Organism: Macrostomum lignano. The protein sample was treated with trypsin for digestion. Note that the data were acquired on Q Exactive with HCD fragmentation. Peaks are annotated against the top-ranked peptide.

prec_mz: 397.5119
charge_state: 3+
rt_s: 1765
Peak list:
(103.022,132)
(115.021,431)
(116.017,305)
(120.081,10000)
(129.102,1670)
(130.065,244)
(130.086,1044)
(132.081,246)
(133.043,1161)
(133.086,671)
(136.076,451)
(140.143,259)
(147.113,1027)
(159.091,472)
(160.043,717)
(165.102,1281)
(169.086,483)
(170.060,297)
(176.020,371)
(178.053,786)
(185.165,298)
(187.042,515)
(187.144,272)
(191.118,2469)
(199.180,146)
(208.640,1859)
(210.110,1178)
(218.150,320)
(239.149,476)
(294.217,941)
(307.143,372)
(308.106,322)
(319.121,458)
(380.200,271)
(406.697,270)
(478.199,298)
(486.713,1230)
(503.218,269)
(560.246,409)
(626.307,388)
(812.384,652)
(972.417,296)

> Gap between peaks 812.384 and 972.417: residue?
The observed gap, 160.033, agrees with the residue mass of cysteine (C) with carbamidomethylation, 160.031.

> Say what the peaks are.
y1 +K at 147.113, y2 +C[Carbamidomethyl] at 307.143, y4 +RY at 626.307, y5 +W at 812.384, y5(2+) at 406.697, y6 +C[Carbamidomethyl] at 972.417, y6(2+) at 486.713, y7(2+) +F at 560.246, y1-H2O at 129.102, y1-NH3 at 130.086, y6-NH3(2+) at 478.199, a2 at 191.118, FC[Carbamidomethyl] internal at 308.106, C[Carbamidomethyl]WR internal at 503.218, immonium F at 120.081, immonium C(cam) at 133.043, immonium Y at 136.076, immonium W at 159.091

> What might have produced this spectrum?
AFC[Carbamidomethyl]WRYC[Carbamidomethyl]K [near certain, 99%]